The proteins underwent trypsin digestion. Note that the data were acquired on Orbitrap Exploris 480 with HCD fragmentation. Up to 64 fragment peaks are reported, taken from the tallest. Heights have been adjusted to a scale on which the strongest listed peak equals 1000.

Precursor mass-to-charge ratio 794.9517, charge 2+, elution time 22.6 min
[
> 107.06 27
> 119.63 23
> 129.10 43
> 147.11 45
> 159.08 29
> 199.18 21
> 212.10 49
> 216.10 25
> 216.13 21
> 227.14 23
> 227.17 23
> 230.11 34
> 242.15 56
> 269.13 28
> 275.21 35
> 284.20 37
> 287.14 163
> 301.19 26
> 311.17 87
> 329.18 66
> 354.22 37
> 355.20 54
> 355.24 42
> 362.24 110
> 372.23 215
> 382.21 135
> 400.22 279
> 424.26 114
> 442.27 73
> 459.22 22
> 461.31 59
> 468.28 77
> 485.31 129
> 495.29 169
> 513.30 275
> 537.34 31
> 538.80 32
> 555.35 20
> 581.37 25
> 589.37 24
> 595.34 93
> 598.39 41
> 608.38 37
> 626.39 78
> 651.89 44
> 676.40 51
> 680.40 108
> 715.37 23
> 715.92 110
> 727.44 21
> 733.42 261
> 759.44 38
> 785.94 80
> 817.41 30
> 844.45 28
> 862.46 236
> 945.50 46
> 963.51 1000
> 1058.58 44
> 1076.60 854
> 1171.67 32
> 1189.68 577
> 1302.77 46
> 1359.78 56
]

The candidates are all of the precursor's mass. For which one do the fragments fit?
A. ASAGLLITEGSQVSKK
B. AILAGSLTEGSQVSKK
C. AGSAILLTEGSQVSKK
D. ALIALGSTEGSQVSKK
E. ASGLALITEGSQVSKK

Option A. Ion types: b and y; matched: 25 for A, 15 for B, 22 for C, 12 for D and 22 for E.

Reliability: near certain
Fragment assignments: 129.10 [y1-H2O] | 147.11 [y1] | 159.08 [b2] | 199.18 [internal-LL-CO] | 212.10 [b3-H2O] | 216.10 [internal-SQ] | 216.13 [internal-SK] | 227.17 [internal-LL] | 230.11 [b3] | 242.15 [internal-AGL] | 269.13 [b4-H2O] | 275.21 [y2] | 284.20 [internal-GLL] | 287.14 [b4] | 329.18 [internal-SAGL] | 362.24 [y3] | 372.23 [a5] | 382.21 [b5-H2O] | 400.22 [b5] | 461.31 [y4] | 485.31 [a6] | 495.29 [b6-H2O] | 513.30 [b6] | 538.80 [y10++] | 589.37 [y5] | 595.34 [y11++] | 598.39 [a7] | 608.38 [b7-H2O] | 626.39 [b7] | 651.89 [y12++] | 676.40 [y6] | 680.40 [y13++] | 715.92 [y14++] | 727.44 [b8] | 733.42 [y7] | 785.94 [precursor-H2O++] | 844.45 [y8-H2O] | 862.46 [y8] | 945.50 [y9-H2O] | 963.51 [y9] | 1058.58 [y10-H2O] | 1076.60 [y10] | 1171.67 [y11-H2O] | 1189.68 [y11] | 1302.77 [y12] | 1359.78 [y13]